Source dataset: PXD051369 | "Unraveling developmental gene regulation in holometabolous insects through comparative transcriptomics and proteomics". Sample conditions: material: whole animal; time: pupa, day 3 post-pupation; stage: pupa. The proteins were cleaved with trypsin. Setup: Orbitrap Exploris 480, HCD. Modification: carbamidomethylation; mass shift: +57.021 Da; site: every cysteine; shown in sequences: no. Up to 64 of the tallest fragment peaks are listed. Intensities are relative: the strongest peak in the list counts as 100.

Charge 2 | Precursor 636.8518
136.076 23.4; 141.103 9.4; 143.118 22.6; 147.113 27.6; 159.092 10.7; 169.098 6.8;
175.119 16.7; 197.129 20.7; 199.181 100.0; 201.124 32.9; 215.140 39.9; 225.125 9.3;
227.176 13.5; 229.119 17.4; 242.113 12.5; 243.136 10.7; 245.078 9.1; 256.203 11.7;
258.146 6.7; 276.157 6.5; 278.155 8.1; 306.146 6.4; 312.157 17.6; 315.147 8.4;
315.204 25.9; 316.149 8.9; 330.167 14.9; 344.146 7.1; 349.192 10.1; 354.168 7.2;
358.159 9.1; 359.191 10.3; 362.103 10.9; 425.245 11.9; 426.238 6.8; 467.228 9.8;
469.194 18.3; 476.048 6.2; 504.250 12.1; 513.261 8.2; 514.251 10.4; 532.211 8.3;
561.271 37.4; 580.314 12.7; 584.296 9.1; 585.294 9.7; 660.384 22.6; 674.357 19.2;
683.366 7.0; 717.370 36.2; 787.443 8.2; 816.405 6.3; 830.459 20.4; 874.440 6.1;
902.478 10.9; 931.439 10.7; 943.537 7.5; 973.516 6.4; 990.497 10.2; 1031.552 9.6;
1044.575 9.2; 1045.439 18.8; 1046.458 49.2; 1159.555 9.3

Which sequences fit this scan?
DLTLLHIYER
Estimated probability: 99%
Other possibilities: n/a

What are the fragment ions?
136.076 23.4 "Imm-Y"; 141.103 9.4 "?"; 143.118 22.6 "?"; 147.113 27.6 "?"; 159.092 10.7 "?"; 169.098 6.8 "?";
175.119 16.7 "y1"; 197.129 20.7 "?"; 199.181 100.0 "?"; 201.124 32.9 "a2"; 215.140 39.9 "?"; 225.125 9.3 "?";
227.176 13.5 "?"; 229.119 17.4 "b2"; 242.113 12.5 "?"; 243.136 10.7 "?"; 245.078 9.1 "?"; 256.203 11.7 "?";
258.146 6.7 "?"; 276.157 6.5 "?"; 278.155 8.1 "?"; 306.146 6.4 "?"; 312.157 17.6 "b3-H2O"; 315.147 8.4 "?";
315.204 25.9 "?"; 316.149 8.9 "?"; 330.167 14.9 "b3"; 344.146 7.1 "?"; 349.192 10.1 "?"; 354.168 7.2 "?";
358.159 9.1 "?"; 359.191 10.3 "y5++"; 362.103 10.9 "?"; 425.245 11.9 "b4-H2O"; 426.238 6.8 "?"; 467.228 9.8 "y3";
469.194 18.3 "?"; 476.048 6.2 "?"; 504.250 12.1 "?"; 513.261 8.2 "?"; 514.251 10.4 "?"; 532.211 8.3 "?";
561.271 37.4 "?"; 580.314 12.7 "y4"; 584.296 9.1 "?"; 585.294 9.7 "?"; 660.384 22.6 "?"; 674.357 19.2 "?";
683.366 7.0 "?"; 717.370 36.2 "y5"; 787.443 8.2 "?"; 816.405 6.3 "?"; 830.459 20.4 "y6"; 874.440 6.1 "?";
902.478 10.9 "?"; 931.439 10.7 "?"; 943.537 7.5 "y7"; 973.516 6.4 "?"; 990.497 10.2 "?"; 1031.552 9.6 "?";
1044.575 9.2 "y8"; 1045.439 18.8 "?"; 1046.458 49.2 "?"; 1159.555 9.3 "?"

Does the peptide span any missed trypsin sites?
Missed sites: 0.

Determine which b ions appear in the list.
b2 and b3.

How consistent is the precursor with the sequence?
The calculated m/z is 636.8510, so the error is +1.3 ppm.

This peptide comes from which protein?
Fibrohexamerin (P25, P04148), residues 185 to 194.